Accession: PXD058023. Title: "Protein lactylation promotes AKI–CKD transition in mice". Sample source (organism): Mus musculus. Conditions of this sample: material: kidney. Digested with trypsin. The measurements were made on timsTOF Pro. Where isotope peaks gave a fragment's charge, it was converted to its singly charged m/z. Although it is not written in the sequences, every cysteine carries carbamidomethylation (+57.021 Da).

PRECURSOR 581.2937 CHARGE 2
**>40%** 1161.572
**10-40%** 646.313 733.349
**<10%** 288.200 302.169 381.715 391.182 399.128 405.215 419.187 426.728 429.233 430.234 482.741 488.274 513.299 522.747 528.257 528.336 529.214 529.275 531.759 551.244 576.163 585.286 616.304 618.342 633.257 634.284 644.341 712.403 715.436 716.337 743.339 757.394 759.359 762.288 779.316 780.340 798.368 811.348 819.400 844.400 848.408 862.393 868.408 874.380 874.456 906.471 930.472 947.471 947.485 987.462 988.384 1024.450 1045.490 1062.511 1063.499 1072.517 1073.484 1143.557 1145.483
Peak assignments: 288.200: y2; 429.233: b3; 522.747: y8-H2O++; 531.759: y8++; 646.313: y5; 733.349: y6; 759.359: b6; 874.380: b7; 947.485: y7; 987.462: b8; 1045.490: y8-NH3; 1062.511: y8; 1161.572: precursor
Best candidate: VDK[hydroxyisobutyryl]SNEDLR
Confidence: 0.90
Also possible: none
Intensity explained: 62%; Backbone bonds with an ion: 7 of 8; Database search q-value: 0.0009; Protein: Laminin subunit beta-1 (Lamb1, P02469); Protein's organism: Mus musculus